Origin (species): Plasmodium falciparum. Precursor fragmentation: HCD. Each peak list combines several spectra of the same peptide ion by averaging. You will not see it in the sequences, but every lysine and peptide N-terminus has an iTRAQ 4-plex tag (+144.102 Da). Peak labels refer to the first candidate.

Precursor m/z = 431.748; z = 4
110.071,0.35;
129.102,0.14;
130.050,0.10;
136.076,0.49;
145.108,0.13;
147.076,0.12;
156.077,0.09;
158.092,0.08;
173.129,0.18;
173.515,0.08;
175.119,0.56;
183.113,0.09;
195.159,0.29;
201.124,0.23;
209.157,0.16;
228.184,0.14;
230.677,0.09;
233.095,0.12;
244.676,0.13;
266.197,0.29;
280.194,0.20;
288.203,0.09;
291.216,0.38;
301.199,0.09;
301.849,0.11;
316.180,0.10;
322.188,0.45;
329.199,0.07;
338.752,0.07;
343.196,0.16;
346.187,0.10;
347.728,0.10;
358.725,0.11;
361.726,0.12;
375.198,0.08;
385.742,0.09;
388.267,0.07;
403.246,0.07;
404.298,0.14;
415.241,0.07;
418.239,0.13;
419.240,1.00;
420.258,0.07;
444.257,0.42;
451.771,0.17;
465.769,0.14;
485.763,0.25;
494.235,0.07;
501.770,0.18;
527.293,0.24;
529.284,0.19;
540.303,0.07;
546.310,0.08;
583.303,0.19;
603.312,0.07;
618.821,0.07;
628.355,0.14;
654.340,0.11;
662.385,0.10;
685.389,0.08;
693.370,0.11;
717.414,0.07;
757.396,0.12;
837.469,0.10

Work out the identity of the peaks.
imm(Y) = 136.076, cleaved tag = 145.108, y1-NH3 = 158.092, y1 = 175.119, b1++ = 209.157, b2++ = 244.676, b3++ = 280.194, b4++ = 361.726, y3-NH3 = 415.241, b5++ = 419.240, y7++ = 444.257, y8++ = 501.770, y4-NH3 = 529.284, b7++ = 540.303, y4 = 546.310, y9++ = 583.303, y10++ = 618.821, y5-NH3 = 628.355, y11++ = 654.340, y6-NH3 = 757.396, b5 = 837.469

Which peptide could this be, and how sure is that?
KAAYDIEVNTRR (prob. 99%)

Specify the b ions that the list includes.
b1, b2, b3, b4, b5 and b7.